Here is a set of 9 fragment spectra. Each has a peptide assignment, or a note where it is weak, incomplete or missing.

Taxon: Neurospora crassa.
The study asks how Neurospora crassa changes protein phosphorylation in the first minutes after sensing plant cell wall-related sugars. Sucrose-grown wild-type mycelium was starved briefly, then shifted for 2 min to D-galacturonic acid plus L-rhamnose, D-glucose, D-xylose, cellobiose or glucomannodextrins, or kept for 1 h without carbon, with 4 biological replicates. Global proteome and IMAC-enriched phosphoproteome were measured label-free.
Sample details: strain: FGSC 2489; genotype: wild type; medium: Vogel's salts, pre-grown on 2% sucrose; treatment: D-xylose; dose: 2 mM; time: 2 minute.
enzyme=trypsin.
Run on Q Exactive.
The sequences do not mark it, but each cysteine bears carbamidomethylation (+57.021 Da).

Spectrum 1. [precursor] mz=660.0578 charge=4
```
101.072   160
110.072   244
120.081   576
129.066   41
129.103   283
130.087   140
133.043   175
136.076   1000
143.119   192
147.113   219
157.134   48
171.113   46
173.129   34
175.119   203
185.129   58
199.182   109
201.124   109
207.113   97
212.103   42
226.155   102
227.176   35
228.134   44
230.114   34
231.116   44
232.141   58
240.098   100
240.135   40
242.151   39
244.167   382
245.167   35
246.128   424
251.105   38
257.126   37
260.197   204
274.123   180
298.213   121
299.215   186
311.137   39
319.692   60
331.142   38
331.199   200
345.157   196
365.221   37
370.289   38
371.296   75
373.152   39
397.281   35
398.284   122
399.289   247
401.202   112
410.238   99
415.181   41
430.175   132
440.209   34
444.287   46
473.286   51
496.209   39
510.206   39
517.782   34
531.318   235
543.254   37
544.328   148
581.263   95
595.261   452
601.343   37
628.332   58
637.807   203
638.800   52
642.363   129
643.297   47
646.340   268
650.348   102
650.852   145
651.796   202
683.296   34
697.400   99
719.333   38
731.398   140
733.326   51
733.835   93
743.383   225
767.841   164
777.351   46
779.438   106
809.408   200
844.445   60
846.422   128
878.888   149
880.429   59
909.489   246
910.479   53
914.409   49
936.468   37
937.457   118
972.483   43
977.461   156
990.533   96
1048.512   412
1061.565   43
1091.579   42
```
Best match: GICHGCNRPHIYSFGAYDSLSPK selected as M+1
Confidence: confident, 99%
Peak annotations: imm(Y) = 136.076; imm(F) = 120.081; b(10)++ = 595.261; int. IC-CO = 246.128; y(2)+ = 244.167; y(1)-H2O+ = 129.103; y(6)+ = 646.340; imm(H) = 110.072; y(5)+ = 531.318; y(1)+ = 147.113; b(11)++ = 651.796; y(7)+ = 809.408; y(3)+ = 331.199; a(2)+ = 143.119; int. IC = 274.123; imm(C(cam)) = 133.043; b(13)-H2O++ = 767.841; int. GA-CO = 101.072; b(15)++ = 878.888; y(1)-NH3+ = 130.087; y(9)+ = 937.457; int. SL = 201.124; y(2)-H2O+ = 226.155; y(8)+ = 880.429; y(6)-H2O+ = 628.332; b(12)++ = 733.326; b(16)++ = 914.409; b(11)-NH3++ = 643.297; b(2)+ = 171.113; y(4)+ = 444.287; int. GA = 129.066; int. YS = 251.105; b(3)+ = 331.142; int. SL-CO = 173.129

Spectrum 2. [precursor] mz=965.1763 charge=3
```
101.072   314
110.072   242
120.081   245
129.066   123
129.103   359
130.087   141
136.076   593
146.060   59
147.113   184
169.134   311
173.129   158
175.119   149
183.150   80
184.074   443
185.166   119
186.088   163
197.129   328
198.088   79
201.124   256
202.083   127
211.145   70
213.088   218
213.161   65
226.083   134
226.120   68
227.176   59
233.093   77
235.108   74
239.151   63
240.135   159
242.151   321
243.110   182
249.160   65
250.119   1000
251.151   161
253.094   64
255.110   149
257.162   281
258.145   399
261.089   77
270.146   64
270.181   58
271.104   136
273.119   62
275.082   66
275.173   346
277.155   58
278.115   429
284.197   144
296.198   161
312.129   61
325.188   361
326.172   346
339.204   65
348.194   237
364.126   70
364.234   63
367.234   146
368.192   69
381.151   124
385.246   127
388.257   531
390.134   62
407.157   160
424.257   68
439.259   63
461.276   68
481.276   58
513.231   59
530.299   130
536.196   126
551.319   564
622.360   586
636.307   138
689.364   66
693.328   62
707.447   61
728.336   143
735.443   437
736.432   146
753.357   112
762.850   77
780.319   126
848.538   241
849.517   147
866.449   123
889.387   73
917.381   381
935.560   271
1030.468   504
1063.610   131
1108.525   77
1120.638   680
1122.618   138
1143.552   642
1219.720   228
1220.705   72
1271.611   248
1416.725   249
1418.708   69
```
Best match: NYEEMLHIIQNSSLVGQSIIAYLQK selected as M+2
Confidence: confident, 98%
Peak annotations: a(2)+ = 250.119; y(10)+ = 1120.638; b(9)+ = 1143.552; imm(Y) = 136.076; y(5)+ = 622.360; y(4)+ = 551.319; y(3)+ = 388.257; b(8)+ = 1030.468; int. NS-H2O = 184.074; y(6)+ = 735.443; b(2)+ = 278.115; y(2)-NH3+ = 258.145; b(7)+ = 917.381; y(1)-H2O+ = 129.103; y(2)+ = 275.173; int. IQ = 242.151; imm(Q) = 101.072; y(2)-H2O+ = 257.162; y(8)+ = 935.560; int. SL = 201.124; b(10)+ = 1271.611; imm(H) = 110.072; y(7)+ = 848.538; int. IAY = 348.194; y(11)+ = 1219.720; y(1)+ = 147.113; int. QN = 243.110; int. GQ = 186.088; int. LH = 251.151; b(3)+ = 407.157; int. SL-CO = 173.129; int. GQS-H2O = 255.110; b(12)-NH3++ = 728.336; y(1)-NH3+ = 130.087; b(10)++ = 636.307; y(9)+ = 1063.610; int. NS = 202.083; int. SIIA = 385.246; b(6)+ = 780.319; b(4)+ = 536.196; int. LV-CO = 185.166; b(2)-NH3+ = 261.089; int. AY = 235.108; a(7)+ = 889.387; int. IIAY = 461.276; int. LV = 213.161; int. YL-CO = 249.160; int. LHI = 364.234; b(3)-NH3+ = 390.134; b(11)++ = 693.328; int. GQS = 273.119; int. II = 227.176; int. YL = 277.155; int. LVG = 270.181

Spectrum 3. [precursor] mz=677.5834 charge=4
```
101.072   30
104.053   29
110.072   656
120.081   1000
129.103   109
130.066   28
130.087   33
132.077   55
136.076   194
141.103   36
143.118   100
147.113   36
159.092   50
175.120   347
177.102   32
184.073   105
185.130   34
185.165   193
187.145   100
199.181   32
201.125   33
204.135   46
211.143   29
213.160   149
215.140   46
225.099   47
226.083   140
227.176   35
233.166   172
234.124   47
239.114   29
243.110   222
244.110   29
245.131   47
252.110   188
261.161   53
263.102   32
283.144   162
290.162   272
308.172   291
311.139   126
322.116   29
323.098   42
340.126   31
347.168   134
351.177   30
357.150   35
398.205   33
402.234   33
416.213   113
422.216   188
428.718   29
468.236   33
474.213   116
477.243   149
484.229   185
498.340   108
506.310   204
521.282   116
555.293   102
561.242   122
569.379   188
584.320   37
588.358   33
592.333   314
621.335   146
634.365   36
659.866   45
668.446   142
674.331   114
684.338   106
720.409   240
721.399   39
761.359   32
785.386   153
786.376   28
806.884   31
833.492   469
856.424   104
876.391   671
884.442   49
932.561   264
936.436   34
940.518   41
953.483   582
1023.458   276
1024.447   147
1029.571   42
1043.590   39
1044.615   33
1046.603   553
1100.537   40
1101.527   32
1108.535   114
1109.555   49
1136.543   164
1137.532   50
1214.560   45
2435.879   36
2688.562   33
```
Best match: RMADSLSDFLINQNFPATSIHGDR selected as M+2
Confidence: likely, 80%
Not ruled out: RMADSLSDFLIN(+0.98)QNFPATSIHGDR selected as M+1 (unlikely, 10%); RMADSLSDFLINQN(+0.98)FPATSIHGDR selected as M+1 (unlikely, 5%)
A deamidated peptide is hard to tell from a heavier isotope of the unmodified one.
Peak annotations, taking the likeliest candidate: imm(F) = 120.081; b(8)+ = 876.391; imm(H) = 110.072; y(9)+ = 953.483; y(1)+ = 175.120; int. IHG = 308.172; b(9)+ = 1023.458; y(4)+ = 484.229; b(10)+ = 1136.543; y(7)+ = 785.386; y(9)++ = 477.243; y(3)+ = 347.168; b(5)+ = 561.242; b(4)+ = 474.213; b(6)+ = 674.331; y(6)+ = 684.338; y(8)+ = 856.424; y(10)+ = 1100.537; int. NQN = 357.150; y(9)-H2O++ = 468.236; b(7)+ = 761.359; imm(Q) = 101.072; y(8)++ = 428.718; imm(M) = 104.053

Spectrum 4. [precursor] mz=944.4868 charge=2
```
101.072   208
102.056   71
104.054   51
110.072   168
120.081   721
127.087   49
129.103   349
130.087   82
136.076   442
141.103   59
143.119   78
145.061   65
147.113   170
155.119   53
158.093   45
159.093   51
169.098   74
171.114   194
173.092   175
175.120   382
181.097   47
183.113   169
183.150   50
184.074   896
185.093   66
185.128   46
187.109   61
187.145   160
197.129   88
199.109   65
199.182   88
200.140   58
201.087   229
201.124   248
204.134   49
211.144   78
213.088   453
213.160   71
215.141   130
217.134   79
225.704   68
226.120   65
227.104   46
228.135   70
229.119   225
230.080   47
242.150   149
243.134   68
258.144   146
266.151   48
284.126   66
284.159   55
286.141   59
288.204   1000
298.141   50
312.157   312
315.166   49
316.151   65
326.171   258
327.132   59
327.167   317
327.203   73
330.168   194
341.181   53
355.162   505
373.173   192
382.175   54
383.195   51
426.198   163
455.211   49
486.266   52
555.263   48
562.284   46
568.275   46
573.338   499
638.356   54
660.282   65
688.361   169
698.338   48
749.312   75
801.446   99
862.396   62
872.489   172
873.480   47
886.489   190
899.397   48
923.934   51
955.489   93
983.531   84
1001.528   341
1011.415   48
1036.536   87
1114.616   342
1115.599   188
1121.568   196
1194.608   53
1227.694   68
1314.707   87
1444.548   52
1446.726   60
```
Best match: AESGLDSLIEALDGLDIR selected as M+1
Confidence: confident, 99%
Peak annotations: y(2)+ = 288.204; y(5)+ = 573.338; y(1)+ = 175.120; y(10)+ = 1114.616; y(9)+ = 1001.528; b(2)+ = 201.087; int. SGLD = 373.173; a(2)+ = 173.092; y(8)+ = 872.489; y(6)+ = 688.361; int. SGL = 258.144; y(7)+ = 801.446; y(12)+ = 1314.707; y(9)-H2O+ = 983.531; imm(E) = 102.056; y(11)+ = 1227.694; int. LDS = 316.151; b(7)+ = 660.282; int. GLD = 286.141; b(4)-H2O+ = 327.132; int. LDS-H2O = 298.141; y(1)-NH3+ = 158.093

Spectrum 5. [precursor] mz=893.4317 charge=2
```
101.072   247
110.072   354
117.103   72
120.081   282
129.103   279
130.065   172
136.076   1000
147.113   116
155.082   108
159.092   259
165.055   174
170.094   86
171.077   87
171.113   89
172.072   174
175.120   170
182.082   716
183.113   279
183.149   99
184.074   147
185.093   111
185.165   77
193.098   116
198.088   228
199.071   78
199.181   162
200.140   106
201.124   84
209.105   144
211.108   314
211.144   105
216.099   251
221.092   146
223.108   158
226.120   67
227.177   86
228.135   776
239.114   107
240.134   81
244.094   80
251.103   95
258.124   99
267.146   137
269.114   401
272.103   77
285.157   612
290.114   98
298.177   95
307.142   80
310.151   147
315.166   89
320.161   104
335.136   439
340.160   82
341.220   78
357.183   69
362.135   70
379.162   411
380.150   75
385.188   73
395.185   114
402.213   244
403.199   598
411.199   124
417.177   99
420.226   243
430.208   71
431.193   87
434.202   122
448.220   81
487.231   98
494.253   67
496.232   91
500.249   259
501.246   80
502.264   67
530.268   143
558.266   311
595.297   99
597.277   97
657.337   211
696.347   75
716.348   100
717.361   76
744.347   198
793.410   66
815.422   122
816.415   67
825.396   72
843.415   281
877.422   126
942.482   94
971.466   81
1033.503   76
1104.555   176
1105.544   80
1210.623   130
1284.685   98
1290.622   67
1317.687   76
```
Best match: LNGYVFTTHAWVQSY
Confidence: confident, 99%
Peak annotations: imm(Y) = 136.076; b(2)+ = 228.135; y(1)+ = 182.082; b(3)+ = 285.157; int. NGY = 335.136; y(3)-H2O+ = 379.162; y(2)+ = 269.114; imm(H) = 110.072; b(2)-NH3+ = 211.108; imm(F) = 120.081; imm(W) = 159.092; imm(Q) = 101.072; a(4)+ = 420.226; b(10)+ = 1104.555; int. THA = 310.151; b(5)-NH3+ = 530.268; b(3)-H2O+ = 267.146; int. TTHA = 411.199; int. NGYV = 434.202; int. HAW = 395.185; a(2)+ = 200.140; int. GYV = 320.161; y(8)-H2O++ = 487.231; y(2)-H2O+ = 251.103; int. THAW = 496.232; int. VQS = 315.166; b(4)-NH3+ = 431.193; int. TTH = 340.160; b(4)+ = 448.220; int. WVQS = 501.246; b(9)+ = 1033.503; y(3)-NH3+ = 380.150; b(4)-H2O+ = 430.208; b(11)+ = 1290.622; int. HAWV = 494.253

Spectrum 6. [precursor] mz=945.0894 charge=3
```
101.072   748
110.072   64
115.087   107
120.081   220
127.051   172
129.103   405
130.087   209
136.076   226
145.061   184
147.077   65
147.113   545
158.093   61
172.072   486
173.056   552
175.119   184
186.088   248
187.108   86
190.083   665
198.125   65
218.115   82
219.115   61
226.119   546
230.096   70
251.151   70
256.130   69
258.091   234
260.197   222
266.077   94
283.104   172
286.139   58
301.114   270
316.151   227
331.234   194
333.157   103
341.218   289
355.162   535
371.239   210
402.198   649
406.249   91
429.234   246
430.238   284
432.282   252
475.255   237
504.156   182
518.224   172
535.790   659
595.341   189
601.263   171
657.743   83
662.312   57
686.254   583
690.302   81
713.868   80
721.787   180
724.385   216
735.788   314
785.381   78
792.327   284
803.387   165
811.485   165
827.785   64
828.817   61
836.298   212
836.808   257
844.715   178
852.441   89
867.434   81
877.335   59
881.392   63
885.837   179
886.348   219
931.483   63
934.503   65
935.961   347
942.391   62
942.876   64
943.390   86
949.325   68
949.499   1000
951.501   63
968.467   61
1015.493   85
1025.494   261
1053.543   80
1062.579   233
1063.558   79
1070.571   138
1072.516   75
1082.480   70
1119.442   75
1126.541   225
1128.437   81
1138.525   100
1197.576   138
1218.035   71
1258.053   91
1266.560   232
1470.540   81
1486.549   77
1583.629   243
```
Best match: DGQPCMDHDRSEGEGVLPQEYTALK selected as M+1
Confidence: confident, 99%
Peak annotations: y(8)+ = 949.499; imm(Q) = 101.072; b(2)+ = 173.056; y(1)+ = 147.113; int. PQE = 355.162; y(1)-H2O+ = 129.103; b(3)+ = 301.114; y(4)+ = 432.282; y(8)++ = 475.255; y(9)+ = 1062.579; y(22)++ = 1266.560; imm(Y) = 136.076; y(2)+ = 260.197; y(6)+ = 724.385; b(15)++ = 836.298; y(1)-NH3+ = 130.087; y(3)+ = 331.234; y(5)+ = 595.341; a(2)+ = 145.061; int. PCMD = 504.156; b(16)++ = 885.837; y(22)+++ = 844.715; int. PQEY = 518.224; b(3)-H2O+ = 283.104; y(22)-NH3++ = 1258.053; y(7)+ = 852.441; y(19)++ = 1072.516; b(20)++ = 1119.442; y(21)++ = 1218.035; b(15)-NH3++ = 827.785; imm(H) = 110.072; y(8)-H2O+ = 931.483; b(17)++ = 942.391; b(16)-NH3++ = 877.335; int. EGV = 286.139

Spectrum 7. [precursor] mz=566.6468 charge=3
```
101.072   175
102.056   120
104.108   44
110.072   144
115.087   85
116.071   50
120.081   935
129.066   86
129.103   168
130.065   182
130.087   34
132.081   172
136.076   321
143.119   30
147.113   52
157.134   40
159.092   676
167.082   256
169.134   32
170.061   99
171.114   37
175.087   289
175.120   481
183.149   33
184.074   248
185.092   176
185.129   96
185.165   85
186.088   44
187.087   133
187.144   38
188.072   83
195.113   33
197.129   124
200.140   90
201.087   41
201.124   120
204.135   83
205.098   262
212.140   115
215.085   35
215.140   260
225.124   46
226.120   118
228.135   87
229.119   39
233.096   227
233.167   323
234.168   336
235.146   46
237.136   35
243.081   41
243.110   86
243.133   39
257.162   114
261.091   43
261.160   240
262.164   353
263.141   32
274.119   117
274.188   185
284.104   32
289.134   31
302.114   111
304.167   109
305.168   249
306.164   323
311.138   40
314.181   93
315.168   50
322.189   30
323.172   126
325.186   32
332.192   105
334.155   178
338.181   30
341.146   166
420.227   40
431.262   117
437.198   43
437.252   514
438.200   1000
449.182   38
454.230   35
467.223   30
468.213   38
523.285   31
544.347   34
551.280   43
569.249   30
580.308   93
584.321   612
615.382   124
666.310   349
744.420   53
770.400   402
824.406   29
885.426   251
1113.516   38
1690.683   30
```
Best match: ELGANIQNLEAIVQGK selected as M+1
Confidence: probable, 85%
Peak annotations: a(2)+ = 215.140; imm(Q) = 101.072; y(1)-H2O+ = 129.103; y(6)+ = 615.382; a(1)+ = 102.056; y(4)+ = 431.262; y(3)+ = 332.192; y(3)-H2O+ = 314.181; b(6)-H2O+ = 580.308; y(2)+ = 204.135; y(7)+ = 744.420; y(1)+ = 147.113; y(3)-NH3+ = 315.168; b(2)-H2O+ = 225.124; b(2)+ = 243.133; b(5)-NH3+ = 468.213; y(1)-NH3+ = 130.087; y(5)+ = 544.347; b(5)-H2O+ = 467.223

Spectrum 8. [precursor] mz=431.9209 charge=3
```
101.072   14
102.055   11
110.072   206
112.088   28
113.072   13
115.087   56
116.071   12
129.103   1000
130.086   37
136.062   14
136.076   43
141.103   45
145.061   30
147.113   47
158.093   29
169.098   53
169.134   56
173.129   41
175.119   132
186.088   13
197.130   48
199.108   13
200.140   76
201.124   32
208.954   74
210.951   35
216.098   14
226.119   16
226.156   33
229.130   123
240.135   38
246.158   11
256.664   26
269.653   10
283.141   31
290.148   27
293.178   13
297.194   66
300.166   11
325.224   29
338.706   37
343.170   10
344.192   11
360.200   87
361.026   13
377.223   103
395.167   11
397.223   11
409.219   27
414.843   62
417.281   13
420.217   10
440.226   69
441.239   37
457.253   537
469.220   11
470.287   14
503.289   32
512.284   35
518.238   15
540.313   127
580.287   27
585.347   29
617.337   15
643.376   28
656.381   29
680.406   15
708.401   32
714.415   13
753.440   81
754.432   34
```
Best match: SGAKPVPAKPGQR selected as M+1
Confidence: confident, 99%
Peak annotations: y(4)+ = 457.253; y(1)+ = 175.119; b(6)+ = 540.313; y(4)++ = 229.130; y(7)++ = 377.223; y(3)+ = 360.200; y(7)+ = 753.440; y(4)-NH3+ = 440.226; int. AKP = 297.194; b(5)+ = 441.239; b(8)+ = 708.401; int. PGQ = 283.141; b(2)+ = 145.061; y(1)-NH3+ = 158.093; int. KPV = 325.224; y(6)+ = 656.381; y(5)+ = 585.347; imm(R-NH3) = 112.088; a(8)+ = 680.406; b(3)+ = 216.098; imm(Q) = 101.072; y(5)++ = 293.178; b(4)+ = 344.192; y(3)-NH3+ = 343.170

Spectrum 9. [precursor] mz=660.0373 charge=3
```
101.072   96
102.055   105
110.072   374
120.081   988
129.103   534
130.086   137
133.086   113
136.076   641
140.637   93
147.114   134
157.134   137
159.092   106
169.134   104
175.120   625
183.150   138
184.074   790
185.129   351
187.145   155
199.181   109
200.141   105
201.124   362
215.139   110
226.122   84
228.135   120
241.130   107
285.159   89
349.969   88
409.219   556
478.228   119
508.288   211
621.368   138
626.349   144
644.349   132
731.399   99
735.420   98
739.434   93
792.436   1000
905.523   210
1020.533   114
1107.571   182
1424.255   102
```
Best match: QTLTSLILSDLGNLVFSR selected as M+1
Confidence: confident, 99%
Peak annotations: y(7)+ = 792.436; imm(F) = 120.081; y(1)+ = 175.120; y(3)+ = 409.219; int. SL = 201.124; y(4)+ = 508.288; y(8)+ = 905.523; y(10)+ = 1107.571; int. TL-CO = 187.145; b(6)-H2O+ = 626.349; y(5)+ = 621.368; b(6)+ = 644.349; int. NL = 228.135; y(9)+ = 1020.533; int. TL = 215.139; int. NL-CO = 200.141; y(6)+ = 735.420; a(1)+ = 101.072; b(7)-H2O+ = 739.434